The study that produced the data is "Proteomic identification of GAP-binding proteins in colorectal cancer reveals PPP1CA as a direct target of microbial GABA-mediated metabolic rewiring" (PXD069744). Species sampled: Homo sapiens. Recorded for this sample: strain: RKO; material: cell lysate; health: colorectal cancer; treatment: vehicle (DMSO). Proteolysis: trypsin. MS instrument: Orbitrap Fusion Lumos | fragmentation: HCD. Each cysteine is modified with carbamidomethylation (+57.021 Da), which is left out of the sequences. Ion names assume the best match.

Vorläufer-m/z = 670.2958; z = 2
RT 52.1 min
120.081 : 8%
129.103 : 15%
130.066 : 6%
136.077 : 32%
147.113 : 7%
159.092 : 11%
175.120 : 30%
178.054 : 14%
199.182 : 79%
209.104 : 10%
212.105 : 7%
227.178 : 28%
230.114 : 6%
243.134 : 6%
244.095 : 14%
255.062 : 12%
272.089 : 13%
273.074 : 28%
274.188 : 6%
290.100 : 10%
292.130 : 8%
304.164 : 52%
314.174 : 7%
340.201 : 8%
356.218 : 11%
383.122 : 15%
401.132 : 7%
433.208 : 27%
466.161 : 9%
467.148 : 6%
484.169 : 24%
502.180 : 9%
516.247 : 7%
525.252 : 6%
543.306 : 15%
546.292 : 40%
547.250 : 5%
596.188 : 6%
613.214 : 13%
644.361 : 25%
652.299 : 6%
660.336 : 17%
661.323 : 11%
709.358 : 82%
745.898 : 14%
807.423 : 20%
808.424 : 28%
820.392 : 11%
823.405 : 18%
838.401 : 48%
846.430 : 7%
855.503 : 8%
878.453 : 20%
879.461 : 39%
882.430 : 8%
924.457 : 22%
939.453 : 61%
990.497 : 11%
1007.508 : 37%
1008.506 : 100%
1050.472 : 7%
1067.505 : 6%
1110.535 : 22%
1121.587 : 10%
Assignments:
709.358,y5
939.453,y7
304.164,y2
838.401,y6
546.292,y4
136.077,imm Y
175.120,y1
273.074,b2
433.208,y3
484.169,b4-H2O
383.122,b3-H2O
244.095,internal DQ
613.214,b5-H2O
255.062,b2-H2O
820.392,y6-H2O
502.180,b4
212.105,internal QT-H2O
1050.472,y8-NH3
401.132,b3
1067.505,y8
525.252,y8-H2O++
230.114,internal QT
243.134,internal LE
Sequences that fit:
1) (fo)-EDQTEYLEER - 0.80
2) anything else - 0.20
Precursor neutral mass: 1338.577 Da